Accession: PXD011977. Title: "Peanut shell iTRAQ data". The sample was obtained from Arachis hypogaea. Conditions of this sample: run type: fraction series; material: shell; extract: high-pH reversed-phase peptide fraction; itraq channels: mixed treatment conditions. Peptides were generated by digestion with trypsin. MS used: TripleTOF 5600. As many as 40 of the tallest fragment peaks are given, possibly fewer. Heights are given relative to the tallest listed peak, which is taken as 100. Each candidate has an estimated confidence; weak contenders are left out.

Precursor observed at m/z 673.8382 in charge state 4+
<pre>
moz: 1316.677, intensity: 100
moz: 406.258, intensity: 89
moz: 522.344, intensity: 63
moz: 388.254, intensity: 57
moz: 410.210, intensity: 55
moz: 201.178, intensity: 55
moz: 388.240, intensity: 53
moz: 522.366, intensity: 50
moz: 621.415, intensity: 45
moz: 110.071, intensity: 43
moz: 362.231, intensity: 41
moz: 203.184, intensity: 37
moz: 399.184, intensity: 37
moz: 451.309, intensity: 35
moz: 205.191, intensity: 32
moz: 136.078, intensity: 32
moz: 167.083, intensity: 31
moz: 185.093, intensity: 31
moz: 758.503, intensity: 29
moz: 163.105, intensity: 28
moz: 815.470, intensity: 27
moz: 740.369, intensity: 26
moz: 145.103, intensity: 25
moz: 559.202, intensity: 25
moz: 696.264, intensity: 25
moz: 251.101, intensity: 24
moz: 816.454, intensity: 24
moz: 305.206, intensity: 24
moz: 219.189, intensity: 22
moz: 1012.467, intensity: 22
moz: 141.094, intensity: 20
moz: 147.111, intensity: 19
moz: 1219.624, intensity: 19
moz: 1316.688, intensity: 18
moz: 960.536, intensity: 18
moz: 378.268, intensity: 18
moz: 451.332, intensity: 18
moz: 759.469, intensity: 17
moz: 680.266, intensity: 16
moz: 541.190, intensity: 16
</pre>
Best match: (itraq8)-TPPTNPSVDYPSGDSDHVAK(itraq8)
Confidence: fairly confident, 90%
Modifications: an iTRAQ 8-plex tag on the N-terminus and an iTRAQ 8-plex tag on K20 | Formula: C103[13C]14H182N30[15N]2O40 | Theoretical neutral mass: 2691.3601 Da | Intensity explained: 40% | Precursor neutral mass: 2691.324 Da | Residues whose order the peaks leave open: P2-N5, P6-D9, S12-D14, S15-H17
Fragment assignments: imm(H) 110.071; imm(Y) 136.078; a1 378.268; int(PSVD) 399.184; b1 406.258; y1 451.309; y2 522.344; y3 621.415; y11^2 740.369; b5 815.470; y6 960.536; y9 1219.624; y10 1316.677